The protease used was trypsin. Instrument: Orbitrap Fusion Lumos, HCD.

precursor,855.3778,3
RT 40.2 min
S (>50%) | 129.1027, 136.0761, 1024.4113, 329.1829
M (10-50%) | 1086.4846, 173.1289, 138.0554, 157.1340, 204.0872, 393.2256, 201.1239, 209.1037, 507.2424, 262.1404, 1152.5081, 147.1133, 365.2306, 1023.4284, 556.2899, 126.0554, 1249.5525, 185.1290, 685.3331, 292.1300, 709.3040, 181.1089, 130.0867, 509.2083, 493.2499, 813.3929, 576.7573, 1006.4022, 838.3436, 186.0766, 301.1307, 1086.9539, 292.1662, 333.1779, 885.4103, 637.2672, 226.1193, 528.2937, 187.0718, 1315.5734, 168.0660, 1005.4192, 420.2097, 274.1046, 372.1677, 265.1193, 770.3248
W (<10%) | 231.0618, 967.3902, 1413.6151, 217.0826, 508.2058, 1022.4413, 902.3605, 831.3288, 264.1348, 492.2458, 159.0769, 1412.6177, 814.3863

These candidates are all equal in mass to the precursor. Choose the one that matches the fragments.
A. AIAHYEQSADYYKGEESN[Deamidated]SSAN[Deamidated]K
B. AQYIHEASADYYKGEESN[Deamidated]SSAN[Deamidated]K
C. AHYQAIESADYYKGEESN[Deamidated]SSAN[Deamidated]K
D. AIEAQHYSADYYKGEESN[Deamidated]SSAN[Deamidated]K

Option A, AIAHYEQSADYYKGEESN[Deamidated]SSAN[Deamidated]K. The counts of b and y ions that match are 20 for A, 16 for B, 18 for C and 17 for D.

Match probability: 98%
Peak labels: {"129.1027": "y1-H2O", "130.0867": "y1-NH3", "136.0761": "immonium Y", "147.1133": "y1", "157.1340": "a2", "159.0769": "internal-SA", "181.1089": "internal-AH-CO", "185.1290": "b2", "187.0718": "internal-AD", "209.1037": "internal-AH", "217.0826": "internal-ES", "262.1404": "y2", "274.1046": "internal-SAD", "292.1662": "internal-YK", "301.1307": "internal-HY", "333.1779": "y3", "365.2306": "a4", "372.1677": "internal-AHY", "393.2256": "b4", "420.2097": "y4", "507.2424": "y5", "508.2058": "internal-YEQS", "528.2937": "a5", "556.2899": "b5", "576.7573": "y11++", "685.3331": "b6", "709.3040": "y7", "770.3248": "y20+++", "813.3929": "b7", "838.3436": "y8", "967.3902": "y9", "1006.4022": "y10-H2O", "1024.4113": "y10", "1086.4846": "b10", "1152.5081": "y11", "1249.5525": "b11", "1315.5734": "y12", "1412.6177": "b12", "1413.6151": "b12 isotope"}